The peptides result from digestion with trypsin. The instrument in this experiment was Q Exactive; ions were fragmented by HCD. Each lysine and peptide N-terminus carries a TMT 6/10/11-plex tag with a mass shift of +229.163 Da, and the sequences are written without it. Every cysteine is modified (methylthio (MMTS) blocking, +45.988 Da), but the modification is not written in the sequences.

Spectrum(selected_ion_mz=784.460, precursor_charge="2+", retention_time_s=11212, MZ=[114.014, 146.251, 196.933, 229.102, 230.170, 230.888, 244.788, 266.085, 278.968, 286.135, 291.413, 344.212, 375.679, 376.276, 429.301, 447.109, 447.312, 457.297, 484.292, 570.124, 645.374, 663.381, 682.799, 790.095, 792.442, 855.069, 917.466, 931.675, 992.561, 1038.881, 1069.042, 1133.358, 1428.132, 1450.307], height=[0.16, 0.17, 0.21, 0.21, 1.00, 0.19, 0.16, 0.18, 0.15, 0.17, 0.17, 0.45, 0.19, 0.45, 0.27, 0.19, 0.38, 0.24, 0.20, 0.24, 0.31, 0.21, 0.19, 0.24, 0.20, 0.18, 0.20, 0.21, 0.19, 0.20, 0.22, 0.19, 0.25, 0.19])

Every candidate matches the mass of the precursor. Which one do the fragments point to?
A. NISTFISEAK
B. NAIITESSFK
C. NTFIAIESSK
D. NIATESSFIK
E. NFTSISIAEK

A fits best. Matches (b and y ions) = 8 for A, 2 for B, 2 for C, 3 for D and 4 for E.

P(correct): 99%
Peaks accounted for: y1+ = 376.276, y2+ = 447.312, y4+ = 663.381, b1+ = 344.212, b2+ = 457.297, b4+ = 645.374, b5+ = 792.442, b7+ = 992.561, a2+ = 429.301, cleaved tag = 230.170